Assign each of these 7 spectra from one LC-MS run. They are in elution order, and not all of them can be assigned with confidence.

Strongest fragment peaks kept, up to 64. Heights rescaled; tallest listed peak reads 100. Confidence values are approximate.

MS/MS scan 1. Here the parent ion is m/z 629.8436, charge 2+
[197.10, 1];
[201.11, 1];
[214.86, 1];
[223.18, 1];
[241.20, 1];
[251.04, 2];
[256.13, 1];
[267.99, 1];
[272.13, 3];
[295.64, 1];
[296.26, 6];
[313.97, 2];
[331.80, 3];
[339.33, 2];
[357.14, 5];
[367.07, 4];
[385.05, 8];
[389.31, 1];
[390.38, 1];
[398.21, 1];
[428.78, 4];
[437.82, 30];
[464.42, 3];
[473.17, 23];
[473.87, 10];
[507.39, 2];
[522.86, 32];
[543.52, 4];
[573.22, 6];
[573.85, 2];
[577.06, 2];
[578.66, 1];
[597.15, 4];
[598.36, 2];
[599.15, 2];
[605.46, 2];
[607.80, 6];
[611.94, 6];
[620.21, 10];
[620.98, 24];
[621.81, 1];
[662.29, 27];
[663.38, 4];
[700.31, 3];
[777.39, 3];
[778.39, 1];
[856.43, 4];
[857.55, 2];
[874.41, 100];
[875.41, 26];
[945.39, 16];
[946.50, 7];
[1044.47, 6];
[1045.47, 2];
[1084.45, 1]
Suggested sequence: LTVAPDGSQSKR
Confidence in the match: 99%
Assignments: 605.46 y5, 662.29 y6, 331.80 y6++, 777.39 y7, 874.41 y8, 437.82 y8++, 945.39 y9, 473.17 y9++, 1044.47 y10, 522.86 y10++, 573.22 y11++, 385.05 b4, 597.15 b6, 1084.45 b11, 856.43 y8-H2O, 296.26 b3-H2O, 367.07 b4-H2O, 357.14 a4, 620.98 precursor-H2O++, 663.38 y6 13C, 778.39 y7 13C, 857.55 y8-H2O 13C, 875.41 y8 13C, 946.50 y9 13C, 1045.47 y10 13C

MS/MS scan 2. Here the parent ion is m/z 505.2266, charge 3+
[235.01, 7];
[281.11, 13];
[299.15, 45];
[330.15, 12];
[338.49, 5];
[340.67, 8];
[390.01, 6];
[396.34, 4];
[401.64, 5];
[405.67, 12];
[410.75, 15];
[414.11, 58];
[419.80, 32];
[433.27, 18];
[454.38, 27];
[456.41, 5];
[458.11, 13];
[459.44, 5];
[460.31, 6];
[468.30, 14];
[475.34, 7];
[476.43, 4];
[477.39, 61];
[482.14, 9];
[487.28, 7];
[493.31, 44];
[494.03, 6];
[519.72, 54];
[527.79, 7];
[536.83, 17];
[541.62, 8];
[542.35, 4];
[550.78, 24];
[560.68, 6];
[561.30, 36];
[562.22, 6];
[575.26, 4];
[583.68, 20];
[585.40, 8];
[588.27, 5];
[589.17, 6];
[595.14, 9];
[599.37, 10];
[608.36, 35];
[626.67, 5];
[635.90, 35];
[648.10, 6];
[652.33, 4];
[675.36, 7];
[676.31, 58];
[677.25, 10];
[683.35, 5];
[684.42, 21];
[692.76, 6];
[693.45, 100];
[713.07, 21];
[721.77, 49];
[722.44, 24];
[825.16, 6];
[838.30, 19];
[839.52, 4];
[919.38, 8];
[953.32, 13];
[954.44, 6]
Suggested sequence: AGSESSSSAGSSGSLSR
Confidence in the match: 40%
Alternative assignments: SSGSHSHSPSSHYR isolated at M+1 (prob. 5%); something else (prob. 55%)
More than one peptide fits the precursor and some of the fragments.
Assignments (top candidate): 519.72 y5, 585.40 y13++, 721.77 y16++, 684.42 y15-H2O++, 713.07 y16-H2O++, 561.30 b14-H2O++

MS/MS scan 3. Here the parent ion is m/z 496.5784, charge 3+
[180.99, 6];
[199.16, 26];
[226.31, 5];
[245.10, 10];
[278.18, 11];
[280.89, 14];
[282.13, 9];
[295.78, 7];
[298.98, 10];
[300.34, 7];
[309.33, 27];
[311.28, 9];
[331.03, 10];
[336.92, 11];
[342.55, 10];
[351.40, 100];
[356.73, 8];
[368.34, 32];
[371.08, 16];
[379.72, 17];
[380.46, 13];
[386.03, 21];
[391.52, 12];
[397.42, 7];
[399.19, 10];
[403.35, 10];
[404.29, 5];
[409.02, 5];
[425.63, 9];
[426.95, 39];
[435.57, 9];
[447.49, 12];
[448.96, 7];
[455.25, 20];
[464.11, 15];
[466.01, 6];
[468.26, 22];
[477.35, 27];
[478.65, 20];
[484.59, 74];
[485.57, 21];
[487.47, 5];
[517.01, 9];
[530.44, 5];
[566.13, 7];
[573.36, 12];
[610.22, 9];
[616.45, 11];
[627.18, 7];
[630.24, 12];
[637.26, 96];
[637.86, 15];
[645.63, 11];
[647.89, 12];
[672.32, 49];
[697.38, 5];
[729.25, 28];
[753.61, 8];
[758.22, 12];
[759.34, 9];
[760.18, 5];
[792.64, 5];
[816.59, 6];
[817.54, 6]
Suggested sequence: unknown

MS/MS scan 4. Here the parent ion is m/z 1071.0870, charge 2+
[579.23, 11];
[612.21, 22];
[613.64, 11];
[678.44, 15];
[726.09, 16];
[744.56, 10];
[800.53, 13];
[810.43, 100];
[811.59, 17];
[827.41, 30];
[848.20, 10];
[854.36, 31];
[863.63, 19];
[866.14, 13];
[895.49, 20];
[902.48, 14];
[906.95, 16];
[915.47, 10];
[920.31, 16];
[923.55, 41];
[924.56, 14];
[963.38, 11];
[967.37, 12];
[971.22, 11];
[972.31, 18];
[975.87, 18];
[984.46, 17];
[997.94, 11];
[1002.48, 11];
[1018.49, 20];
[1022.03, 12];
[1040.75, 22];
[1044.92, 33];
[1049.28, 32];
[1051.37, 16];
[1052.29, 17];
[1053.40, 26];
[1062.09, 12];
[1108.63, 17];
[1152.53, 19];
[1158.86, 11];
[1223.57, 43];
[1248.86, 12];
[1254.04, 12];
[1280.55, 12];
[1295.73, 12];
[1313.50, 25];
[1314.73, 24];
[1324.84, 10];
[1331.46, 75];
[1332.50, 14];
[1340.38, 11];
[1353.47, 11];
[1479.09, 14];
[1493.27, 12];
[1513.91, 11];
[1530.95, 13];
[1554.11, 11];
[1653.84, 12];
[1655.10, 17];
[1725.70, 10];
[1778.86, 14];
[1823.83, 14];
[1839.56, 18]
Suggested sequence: SSGNAATSGNAATKIPTPIVGVK
Confidence in the match: 90%
Assignments: 612.21 y6, 810.43 y8, 923.55 y9, 1051.37 y10, 1152.53 y11, 1223.57 y12, 1653.84 y17, 827.41 y17++, 1331.46 b15, 1778.86 y19-NH3, 971.22 b12-H2O, 972.31 b12-NH3, 1313.50 b15-H2O, 1062.09 precursor-H2O++, 811.59 y8 13C, 924.56 y9 13C, 1332.50 b15 13C

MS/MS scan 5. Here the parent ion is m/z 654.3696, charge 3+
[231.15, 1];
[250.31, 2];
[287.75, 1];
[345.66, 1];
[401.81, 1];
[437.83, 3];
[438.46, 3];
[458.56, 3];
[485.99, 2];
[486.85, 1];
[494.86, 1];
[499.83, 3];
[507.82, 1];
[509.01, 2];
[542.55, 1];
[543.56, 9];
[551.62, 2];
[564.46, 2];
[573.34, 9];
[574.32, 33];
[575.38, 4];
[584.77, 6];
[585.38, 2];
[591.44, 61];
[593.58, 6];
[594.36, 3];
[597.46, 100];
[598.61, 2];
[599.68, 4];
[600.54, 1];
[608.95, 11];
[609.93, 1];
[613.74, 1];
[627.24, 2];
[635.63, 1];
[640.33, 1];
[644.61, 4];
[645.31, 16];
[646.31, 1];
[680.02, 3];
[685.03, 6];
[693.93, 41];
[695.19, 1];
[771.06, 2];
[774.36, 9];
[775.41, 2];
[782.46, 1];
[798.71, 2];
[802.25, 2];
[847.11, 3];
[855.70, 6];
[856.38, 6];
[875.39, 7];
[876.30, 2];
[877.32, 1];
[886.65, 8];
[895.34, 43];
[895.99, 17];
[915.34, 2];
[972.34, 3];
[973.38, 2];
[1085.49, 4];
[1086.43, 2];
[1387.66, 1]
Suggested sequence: SKLTKDTTLPVTLTEWK
Confidence in the match: 85%
Alternative assignments: something else (prob. 15%)
Assignments: 774.36 b7, 875.39 b8, 1085.49 b10, 585.38 y10-H2O++, 543.56 b10++ or y9++, 645.31 y11++ or a6, 775.41 b7 13C

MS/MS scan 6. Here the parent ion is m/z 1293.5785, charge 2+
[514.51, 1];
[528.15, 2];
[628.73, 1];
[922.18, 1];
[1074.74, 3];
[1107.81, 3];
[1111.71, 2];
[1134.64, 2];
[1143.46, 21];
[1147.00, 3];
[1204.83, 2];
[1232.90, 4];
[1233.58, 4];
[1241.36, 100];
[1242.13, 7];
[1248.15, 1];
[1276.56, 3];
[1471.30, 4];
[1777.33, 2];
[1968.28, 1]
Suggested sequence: no reliable match

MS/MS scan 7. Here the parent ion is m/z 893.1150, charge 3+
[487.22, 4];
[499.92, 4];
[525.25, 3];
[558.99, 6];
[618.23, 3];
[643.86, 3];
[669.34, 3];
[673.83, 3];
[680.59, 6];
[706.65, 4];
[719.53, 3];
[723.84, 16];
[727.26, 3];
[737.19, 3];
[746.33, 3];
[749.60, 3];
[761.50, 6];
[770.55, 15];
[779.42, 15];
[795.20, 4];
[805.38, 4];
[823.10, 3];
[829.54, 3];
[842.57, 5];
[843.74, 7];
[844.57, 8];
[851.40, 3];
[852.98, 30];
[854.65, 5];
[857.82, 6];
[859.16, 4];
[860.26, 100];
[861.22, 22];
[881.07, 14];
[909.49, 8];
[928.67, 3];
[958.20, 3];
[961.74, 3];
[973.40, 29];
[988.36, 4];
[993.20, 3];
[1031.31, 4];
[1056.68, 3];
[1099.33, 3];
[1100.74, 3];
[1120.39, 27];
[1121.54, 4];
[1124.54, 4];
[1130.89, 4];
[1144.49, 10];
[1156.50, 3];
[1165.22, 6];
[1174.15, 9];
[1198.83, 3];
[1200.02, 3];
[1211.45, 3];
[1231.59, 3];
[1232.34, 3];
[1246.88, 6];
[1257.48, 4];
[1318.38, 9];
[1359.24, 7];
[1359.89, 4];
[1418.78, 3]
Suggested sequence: AIGTAC[+57.0215]TLDKLSSPAAFLPAC[+57.0215]NSPSK
Confidence in the match: 90%
Assignments: 860.26 y8, 973.40 y9, 1120.39 y10, 723.84 y14++, 1031.31 b10, 1144.49 b11, 1231.59 b12, 1318.38 b13, 779.42 b16++, 852.98 b17++, 909.49 b18++, 1174.15 b23++, 770.55 b16-H2O++, 861.22 y8 13C, 1121.54 y10 13C

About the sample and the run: The specimen is from Homo sapiens. Experimental condition: material: cultured cells; health: colorectal cancer; mixed cell lines: SW480 (non-metastatic) and SW620 (metastatic). The enzyme used for digestion was trypsin. Measurements were performed with LTQ Orbitrap Velos as the instrument. The fragment scans are low resolution (about ±0.5 m/z).